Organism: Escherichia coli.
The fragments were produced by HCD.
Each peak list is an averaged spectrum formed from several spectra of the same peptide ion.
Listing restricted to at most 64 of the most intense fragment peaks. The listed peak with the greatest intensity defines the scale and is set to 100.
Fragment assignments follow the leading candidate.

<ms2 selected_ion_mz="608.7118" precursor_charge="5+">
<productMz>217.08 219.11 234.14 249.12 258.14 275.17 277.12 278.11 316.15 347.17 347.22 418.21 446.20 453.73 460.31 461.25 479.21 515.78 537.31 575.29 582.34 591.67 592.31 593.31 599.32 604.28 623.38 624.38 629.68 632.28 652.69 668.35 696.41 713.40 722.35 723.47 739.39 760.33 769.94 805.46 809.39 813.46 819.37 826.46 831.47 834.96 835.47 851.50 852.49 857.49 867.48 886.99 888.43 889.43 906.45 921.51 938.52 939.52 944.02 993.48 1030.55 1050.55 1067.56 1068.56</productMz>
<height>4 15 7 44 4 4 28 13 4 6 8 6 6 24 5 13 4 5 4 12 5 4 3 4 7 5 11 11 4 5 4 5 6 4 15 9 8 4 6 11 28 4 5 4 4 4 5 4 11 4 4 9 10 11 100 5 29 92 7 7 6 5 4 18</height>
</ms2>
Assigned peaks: y2 275.17 | y3 461.25 | y4 575.29 | y6 809.39 | y7 906.45 | y7++ 453.73 | y8 993.48 | b3 347.17 | b4 418.21 | b6 668.35 | b7 739.39 | b8 867.48 | b9 1030.55 | b9++ 515.78 | b13++ 713.40 | b14++ 769.94 | b15++ 805.46 | b15+++ 537.31 | b16++ 886.99 | b16+++ 591.67 | b17++ 944.02 | b17+++ 629.68 | b19++ 1067.56 | y2-NH3 258.14 | y7-H2O 888.43 | y7-NH3 889.43 | internal YN 278.11 | internal PSFN 446.20 | internal PSFNW 632.28 | internal PSFNWQ 760.33
First choice: FAQAIHAKYPGKLLAYNC[Carbamidomethyl]SPSFNWQK
Probability correct: 0.99
Also possible: n/a
Mods: carbamidomethylation on C18
Chemical formula: C142H207N37O36S
From protein: Isocitrate lyase (aceA, P0A9G6)
Protein positions: 301-326